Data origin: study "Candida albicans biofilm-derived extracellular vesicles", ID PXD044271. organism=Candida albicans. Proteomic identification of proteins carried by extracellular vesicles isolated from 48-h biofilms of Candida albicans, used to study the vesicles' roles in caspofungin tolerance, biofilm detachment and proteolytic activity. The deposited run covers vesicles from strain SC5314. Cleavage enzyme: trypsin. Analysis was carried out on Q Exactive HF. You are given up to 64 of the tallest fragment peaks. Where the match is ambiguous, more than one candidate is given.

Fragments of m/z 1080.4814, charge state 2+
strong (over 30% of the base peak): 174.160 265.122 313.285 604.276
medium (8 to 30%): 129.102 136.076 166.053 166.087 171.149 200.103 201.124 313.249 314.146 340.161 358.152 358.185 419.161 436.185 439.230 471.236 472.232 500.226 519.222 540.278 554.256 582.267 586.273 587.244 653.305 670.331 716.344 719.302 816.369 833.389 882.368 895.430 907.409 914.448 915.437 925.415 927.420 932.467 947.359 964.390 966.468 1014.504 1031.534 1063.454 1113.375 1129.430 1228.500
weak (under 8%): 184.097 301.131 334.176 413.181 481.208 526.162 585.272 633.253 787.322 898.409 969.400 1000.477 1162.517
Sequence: AQNWGLYVVC[Carbamidomethyl]SYDPAGNVM[Oxidation] (confidence 0.99)
Modifications: carbamidomethylation on C10 and oxidation on M19 | Chemical formula: C95H138N24O30S2 | Calculated monoisotopic mass: 2158.9452 Da | Bonds covered: 14 of 18 | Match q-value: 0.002 | Protein: Secreted protein RBT4 (RBT4, Q5AB48) | Residues: 321-339 | Measured neutral mass: 2158.948 Da | Termini: one end was not made by the enzyme | Residues the ladder does not order: A1-Q2, G5-L6, P14-A15, G16-N17
Annotation: [(166.053, "y1"), (265.122, "y2"), (436.185, "y4"), (604.276, "y6"), (719.302, "y7"), (882.368, "y8"), (969.400, "y9"), (1129.430, "y10"), (1228.500, "y11"), (200.103, "b2"), (314.146, "b3"), (500.226, "b4"), (670.331, "b6"), (833.389, "b7"), (932.467, "b8"), (1031.534, "b9"), (201.124, "y2-CH4SO"), (419.161, "y4-NH3"), (540.278, "y6-CH4SO"), (587.244, "y6-NH3"), (653.305, "b6-NH3"), (816.369, "b7-NH3"), (914.448, "b8-H2O"), (915.437, "b8-NH3"), (1014.504, "b9-NH3"), (472.232, "a4"), (301.131, "NW internal"), (334.176, "GLY internal"), (340.161, "PAGN internal"), (358.152, "NWG internal"), (439.230, "PAGNV internal"), (471.236, "NWGL internal"), (526.162, "C[Carbamidomethyl]SYD internal"), (136.076, "imm(Y)")]